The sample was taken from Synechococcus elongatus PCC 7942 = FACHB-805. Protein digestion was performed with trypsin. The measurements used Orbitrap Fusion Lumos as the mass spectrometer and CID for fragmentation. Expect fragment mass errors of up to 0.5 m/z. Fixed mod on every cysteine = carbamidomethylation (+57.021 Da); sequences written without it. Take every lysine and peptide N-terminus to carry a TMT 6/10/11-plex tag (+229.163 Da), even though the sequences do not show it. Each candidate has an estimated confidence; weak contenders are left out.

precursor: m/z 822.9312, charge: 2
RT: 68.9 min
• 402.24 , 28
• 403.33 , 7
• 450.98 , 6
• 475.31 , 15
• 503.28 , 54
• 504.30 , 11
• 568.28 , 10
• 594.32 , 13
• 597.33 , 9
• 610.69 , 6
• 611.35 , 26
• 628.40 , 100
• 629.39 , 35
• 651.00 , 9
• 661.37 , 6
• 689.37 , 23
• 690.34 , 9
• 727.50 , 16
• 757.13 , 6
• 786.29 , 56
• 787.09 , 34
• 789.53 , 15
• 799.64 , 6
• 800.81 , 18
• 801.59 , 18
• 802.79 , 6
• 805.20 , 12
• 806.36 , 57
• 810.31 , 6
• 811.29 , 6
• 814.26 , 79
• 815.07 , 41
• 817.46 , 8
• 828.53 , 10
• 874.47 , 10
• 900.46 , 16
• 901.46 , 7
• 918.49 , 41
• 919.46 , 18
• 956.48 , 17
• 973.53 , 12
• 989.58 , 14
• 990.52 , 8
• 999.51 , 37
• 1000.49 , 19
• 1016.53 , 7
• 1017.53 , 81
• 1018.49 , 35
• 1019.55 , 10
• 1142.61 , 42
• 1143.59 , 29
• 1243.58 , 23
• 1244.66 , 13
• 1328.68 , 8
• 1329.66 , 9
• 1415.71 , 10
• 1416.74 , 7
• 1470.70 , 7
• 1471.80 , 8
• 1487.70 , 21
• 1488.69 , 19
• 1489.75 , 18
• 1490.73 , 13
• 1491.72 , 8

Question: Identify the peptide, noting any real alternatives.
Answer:
- SGEWQTVPELNR	secure, 99%

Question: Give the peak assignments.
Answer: y(3) = 402.24 | y(5) = 628.40 | y(6) = 727.50 | y(7) = 828.53 | y(8) = 956.48 | y(9) = 1142.61 | y(11) = 1328.68 | b(3) = 503.28 | b(4) = 689.37 | b(5) = 817.46 | b(6) = 918.49 | b(7) = 1017.53 | b(9) = 1243.58 | b(11) = 1470.70 | y(5)-NH3 = 611.35 | y(7)-H2O = 810.31 | b(6)-H2O = 900.46 | b(7)-H2O = 999.51 | a(3) = 475.31 | a(4) = 661.37 | a(7) = 989.58 | prec-H2O(2+) = 814.26 | y(3) iso1 = 403.33 | b(3) iso1 = 504.30 | y(5) iso1 = 629.39 | b(4) iso1 = 690.34 | b(6) iso1 = 919.46 | b(7) iso1 = 1018.49 | y(9) iso1 = 1143.59 | b(9) iso1 = 1244.66 | y(11) iso1 = 1329.66 | b(11) iso1 = 1471.80